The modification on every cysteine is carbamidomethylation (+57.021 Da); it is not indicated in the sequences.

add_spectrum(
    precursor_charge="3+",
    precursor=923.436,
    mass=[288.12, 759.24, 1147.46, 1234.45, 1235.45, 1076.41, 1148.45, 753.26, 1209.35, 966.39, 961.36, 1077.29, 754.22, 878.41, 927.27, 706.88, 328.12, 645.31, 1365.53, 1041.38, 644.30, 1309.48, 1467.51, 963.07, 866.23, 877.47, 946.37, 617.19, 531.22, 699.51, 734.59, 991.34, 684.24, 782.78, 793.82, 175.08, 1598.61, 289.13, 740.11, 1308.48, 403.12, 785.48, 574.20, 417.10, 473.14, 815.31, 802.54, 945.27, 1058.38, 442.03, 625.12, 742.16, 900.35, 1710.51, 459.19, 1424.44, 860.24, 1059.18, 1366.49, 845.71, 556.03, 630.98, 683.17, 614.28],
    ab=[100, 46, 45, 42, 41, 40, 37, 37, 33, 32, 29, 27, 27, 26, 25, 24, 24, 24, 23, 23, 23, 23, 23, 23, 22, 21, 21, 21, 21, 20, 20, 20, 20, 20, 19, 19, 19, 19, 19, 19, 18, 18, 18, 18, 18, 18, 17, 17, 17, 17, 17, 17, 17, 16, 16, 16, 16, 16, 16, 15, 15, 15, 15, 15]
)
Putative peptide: IGMDQNANTIIMTMSADSDDIKDLR - 99%
Modifications: none | Theoretical neutral mass: 2767.2827 Da | Backbone bonds with an ion: 16 of 24 | Organism: Trichodesmium erythraeum | Precursor neutral mass: 2767.286 Da | Order not shown by the fragments: I1-D4, N6-N8, I11-T13, S18-D19
Matched peaks: 175.08 -> y1, 288.12 -> y2, 403.12 -> y3, 531.22 -> y4, 644.30 -> y5, 759.24 -> y6, 961.36 -> y8, 1076.41 -> y9, 1147.46 -> y10, 574.20 -> y10^2, 1234.45 -> y11, 1365.53 -> y12, 683.17 -> y12^2, 963.07 -> y17^2, 742.16 -> y20^3, 417.10 -> b4, 945.27 -> b9, 473.14 -> b9^2, 1058.38 -> b10, 927.27 -> b9-H2O, 1041.38 -> b10-NH3, 1077.29 -> y9+i, 1148.45 -> y10+i, 1235.45 -> y11+i, 1366.49 -> y12+i

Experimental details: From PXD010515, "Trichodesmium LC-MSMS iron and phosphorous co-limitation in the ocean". The sample was sourced from Trichodesmium erythraeum IMS101. Proteins extracted, embedded in polyacrylamide tube gel, reduced, alkylated, trypsin digested, peptides extracted; label-free LC-MS/MS on Orbitrap Fusion. Experimental condition: strain: IMS101. The peptides come from proteins digested with trypsin. The instrument was Orbitrap Fusion. Low-resolution MS/MS; allow 0.5 m/z on fragment masses.